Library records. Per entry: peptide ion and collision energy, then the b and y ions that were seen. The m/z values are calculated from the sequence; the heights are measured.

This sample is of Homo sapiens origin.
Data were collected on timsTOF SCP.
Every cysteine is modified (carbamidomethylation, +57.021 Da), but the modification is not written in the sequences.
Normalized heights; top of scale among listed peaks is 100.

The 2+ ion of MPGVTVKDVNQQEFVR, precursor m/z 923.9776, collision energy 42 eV
286.122 66 b3
385.190 99 b4
486.238 100 b5
550.298 27 y4
585.307 25 b6
806.416 60 y6
920.458 46 y7
1134.554 29 y9
1262.649 49 y10

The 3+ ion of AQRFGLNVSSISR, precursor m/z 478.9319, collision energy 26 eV
262.151 24 y2
356.204 19 b3
375.235 34 y3
394.214 28 b7²⁺
443.748 43 b8²⁺
462.267 62 y4
487.264 25 b9²⁺
503.272 13 b4
549.299 100 y5
560.294 46 b5
648.367 21 y6
673.378 10 b6
682.376 17 y12²⁺
762.410 21 y7
787.421 17 b7
1060.553 4 b10

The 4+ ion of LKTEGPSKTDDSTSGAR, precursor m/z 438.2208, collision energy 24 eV
246.132 82 y5²⁺
246.156 53 y2
303.178 48 y3
343.234 43 b3
390.210 100 y4
491.257 50 y5
529.298 42 b5
586.793 8 b11²⁺
630.309 45 b12²⁺

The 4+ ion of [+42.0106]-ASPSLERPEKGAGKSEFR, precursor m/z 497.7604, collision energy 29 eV
226.119 42 y3²⁺
322.187 59 y2
333.682 38 y5²⁺
362.193 47 y6²⁺
451.230 45 y3
490.270 47 y9²⁺
498.256 100 b5
538.262 74 y4
554.791 45 y10²⁺
723.378 25 y6
725.886 36 b14²⁺
745.889 32 y13²⁺
783.400 63 b7
794.416 6 y7
802.431 6 y14²⁺
833.923 82 b16²⁺
845.947 28 y15²⁺
851.437 34 y8

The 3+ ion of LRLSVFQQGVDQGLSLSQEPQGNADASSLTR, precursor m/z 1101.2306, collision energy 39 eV
389.251 55 y3
476.283 77 y4
563.315 75 y5
569.377 100 b5
608.799 75 y12²⁺
634.352 70 y6
673.321 60 y13²⁺
714.883 90 b13²⁺
716.445 95 b6
749.379 30 y7
780.866 79 y15²⁺
814.941 94 b15²⁺
820.416 52 y8
844.504 43 b7
991.480 53 y10
1043.550 75 b19²⁺
1216.592 32 y12

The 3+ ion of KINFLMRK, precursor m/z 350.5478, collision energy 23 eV
404.729 85 y6²⁺
434.254 100 y3
503.298 66 b4
547.338 61 y4
694.407 75 y5
808.450 37 y6